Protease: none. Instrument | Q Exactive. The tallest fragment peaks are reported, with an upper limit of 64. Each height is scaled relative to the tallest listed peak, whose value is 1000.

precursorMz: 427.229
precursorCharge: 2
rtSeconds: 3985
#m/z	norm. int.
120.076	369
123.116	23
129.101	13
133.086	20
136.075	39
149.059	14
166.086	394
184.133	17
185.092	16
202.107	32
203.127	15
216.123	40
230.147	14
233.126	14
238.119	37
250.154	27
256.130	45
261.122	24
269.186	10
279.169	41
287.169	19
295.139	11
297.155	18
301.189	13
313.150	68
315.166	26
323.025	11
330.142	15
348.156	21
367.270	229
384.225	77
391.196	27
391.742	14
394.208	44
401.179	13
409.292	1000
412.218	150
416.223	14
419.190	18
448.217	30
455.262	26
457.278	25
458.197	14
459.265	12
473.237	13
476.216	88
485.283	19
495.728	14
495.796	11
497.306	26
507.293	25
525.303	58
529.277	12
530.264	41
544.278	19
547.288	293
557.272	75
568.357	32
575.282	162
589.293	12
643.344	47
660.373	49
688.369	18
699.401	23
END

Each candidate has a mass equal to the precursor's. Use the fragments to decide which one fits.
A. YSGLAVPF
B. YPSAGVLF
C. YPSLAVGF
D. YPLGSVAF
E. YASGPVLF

B. How many b and y ions match? 2 for A, 8 for B, 4 for C, 3 for D and 5 for E.

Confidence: 0.99
What each peak is:
- 136.075: imm Y
- 166.086: y_1
- 233.126: a_2
- 238.119: internal PSA-H2O
- 256.130: internal PSA
- 261.122: b_2
- 279.169: y_2
- 313.150: internal PSAG
- 315.166: internal SAGV
- 330.142: b_3-H2O
- 348.156: b_3
- 391.196: a_4
- 401.179: b_4-H2O
- 412.218: internal PSAGV
- 419.190: b_4
- 448.217: a_5
- 458.197: b_5-H2O
- 476.216: b_5
- 525.303: internal PSAGVL
- 547.288: a_6
- 557.272: b_6-H2O
- 575.282: b_6
- 660.373: a_7
- 688.369: b_7